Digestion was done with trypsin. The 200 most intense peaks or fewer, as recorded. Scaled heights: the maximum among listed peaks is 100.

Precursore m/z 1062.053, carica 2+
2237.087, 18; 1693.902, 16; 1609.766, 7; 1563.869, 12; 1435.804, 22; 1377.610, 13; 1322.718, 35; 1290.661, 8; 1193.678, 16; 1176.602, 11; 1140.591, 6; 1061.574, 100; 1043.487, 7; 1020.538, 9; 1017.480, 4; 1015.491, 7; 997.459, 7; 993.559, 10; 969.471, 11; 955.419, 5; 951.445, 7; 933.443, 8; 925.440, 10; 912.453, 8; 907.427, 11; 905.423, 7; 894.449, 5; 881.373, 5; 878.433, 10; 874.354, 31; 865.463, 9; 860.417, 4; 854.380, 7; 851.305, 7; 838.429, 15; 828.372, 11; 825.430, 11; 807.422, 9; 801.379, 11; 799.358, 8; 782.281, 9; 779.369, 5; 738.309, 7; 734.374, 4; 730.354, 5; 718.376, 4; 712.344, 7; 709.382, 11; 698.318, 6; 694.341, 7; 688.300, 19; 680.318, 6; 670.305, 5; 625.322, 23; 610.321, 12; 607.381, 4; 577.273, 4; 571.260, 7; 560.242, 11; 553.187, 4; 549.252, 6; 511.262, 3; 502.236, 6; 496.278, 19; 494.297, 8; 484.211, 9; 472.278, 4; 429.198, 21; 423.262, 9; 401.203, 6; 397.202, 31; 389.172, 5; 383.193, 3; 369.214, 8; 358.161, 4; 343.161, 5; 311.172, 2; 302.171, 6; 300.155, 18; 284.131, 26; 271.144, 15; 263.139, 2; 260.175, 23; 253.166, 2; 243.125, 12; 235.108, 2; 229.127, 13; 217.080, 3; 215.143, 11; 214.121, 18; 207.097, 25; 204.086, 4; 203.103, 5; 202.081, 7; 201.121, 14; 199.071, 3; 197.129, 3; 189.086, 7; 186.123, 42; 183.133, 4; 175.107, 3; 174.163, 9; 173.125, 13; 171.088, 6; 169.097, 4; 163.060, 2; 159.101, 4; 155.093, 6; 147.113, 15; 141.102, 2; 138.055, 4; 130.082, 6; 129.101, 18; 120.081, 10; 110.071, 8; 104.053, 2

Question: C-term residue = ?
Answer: K (lysine).

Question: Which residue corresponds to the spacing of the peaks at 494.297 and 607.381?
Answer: Gap 113.084: leucine or isoleucine (L/I), residue mass 113.084.

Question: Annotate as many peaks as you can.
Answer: 147.113 y1 | 423.262 y3 | 494.297 y4 | 607.381 y5 | 865.463 y7 | 993.559 y8 | 1193.678 y10 | 1322.718 y11 | 1435.804 y12 | 1563.869 y13 | 300.155 b3 | 429.198 b4 | 560.242 b5 | 688.300 b6 | 801.379 b7 | 694.341 b12++ | 129.101 y1-H2O | 401.203 a4 | 358.161 int(DLE) | 502.236 int(LEMQ) | 104.053 Imm-M

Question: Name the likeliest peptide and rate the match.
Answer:
1. ADLEMQIESLKEELAYLK (confidence 0.99)

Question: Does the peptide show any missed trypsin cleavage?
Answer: 1, on the C-terminal side of K11.

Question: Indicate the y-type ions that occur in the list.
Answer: y1, y3, y4, y5, y7, y8, y10, y11, y12 and y13.

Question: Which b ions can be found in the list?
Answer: b3, b4, b5, b6, b7 and b12.

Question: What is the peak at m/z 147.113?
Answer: Ion: y1. m/z: 147.113. Corresponds to the last residue (K), charge 1+.